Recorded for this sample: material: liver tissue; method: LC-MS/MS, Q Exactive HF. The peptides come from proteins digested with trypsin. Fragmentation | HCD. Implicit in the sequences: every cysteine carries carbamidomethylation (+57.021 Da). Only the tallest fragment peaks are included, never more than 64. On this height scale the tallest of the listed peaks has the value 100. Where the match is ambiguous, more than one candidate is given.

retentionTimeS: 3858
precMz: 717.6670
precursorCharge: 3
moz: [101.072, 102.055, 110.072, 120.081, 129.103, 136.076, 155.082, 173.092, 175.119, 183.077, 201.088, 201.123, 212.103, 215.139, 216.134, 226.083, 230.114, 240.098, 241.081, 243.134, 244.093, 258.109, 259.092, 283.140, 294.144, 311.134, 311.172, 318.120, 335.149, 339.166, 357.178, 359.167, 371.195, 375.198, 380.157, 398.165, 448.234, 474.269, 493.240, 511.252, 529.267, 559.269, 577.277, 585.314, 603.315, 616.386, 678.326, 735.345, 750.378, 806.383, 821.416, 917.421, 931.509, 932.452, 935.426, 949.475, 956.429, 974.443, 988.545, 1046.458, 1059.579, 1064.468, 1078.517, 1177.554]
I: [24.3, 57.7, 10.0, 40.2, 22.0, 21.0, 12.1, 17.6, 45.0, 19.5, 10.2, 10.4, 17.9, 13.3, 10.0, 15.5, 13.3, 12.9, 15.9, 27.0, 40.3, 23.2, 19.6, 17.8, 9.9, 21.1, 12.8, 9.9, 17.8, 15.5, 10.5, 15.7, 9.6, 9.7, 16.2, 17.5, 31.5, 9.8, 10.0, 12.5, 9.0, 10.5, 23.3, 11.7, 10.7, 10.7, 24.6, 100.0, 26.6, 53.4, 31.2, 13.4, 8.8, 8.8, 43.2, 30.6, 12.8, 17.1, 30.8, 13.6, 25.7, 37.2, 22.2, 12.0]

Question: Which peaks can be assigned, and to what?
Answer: 175.119 y1; 335.149 y2; 448.234 y3; 577.277 y4; 678.326 y5; 735.345 y6; 806.383 y7; 935.426 y8; 1064.468 y9; 1177.554 y10; 201.088 b2; 258.109 b3; 529.267 b6; 974.443 b10; 318.120 y2-NH3; 559.269 y4-H2O; 917.421 y8-H2O; 1046.458 y9-H2O; 183.077 b2-H2O; 240.098 b3-H2O; 311.134 b4-H2O; 398.165 b5-H2O; 511.252 b6-H2O; 956.429 b10-H2O; 102.055 a1; 173.092 a2; 230.114 a3; 201.123 internal-SL; 215.139 internal-EL-CO; 241.081 internal-EE-H2O; 243.134 internal-EL; 259.092 internal-EE; 371.195 internal-QEL; 101.072 imm. Q

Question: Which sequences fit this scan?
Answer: EAGASLSTQELEEAGTELCR
Reliability: high, 99%
Probably mixed in: ENLEQAFEVAER, 2+, precursor 717.85. Ions: 244.093 b2; 357.178 b3; 375.198 y3; 474.269 y4; 603.315 y5; 750.378 y6; 821.416 y7; 949.475 y8; 1078.517 y9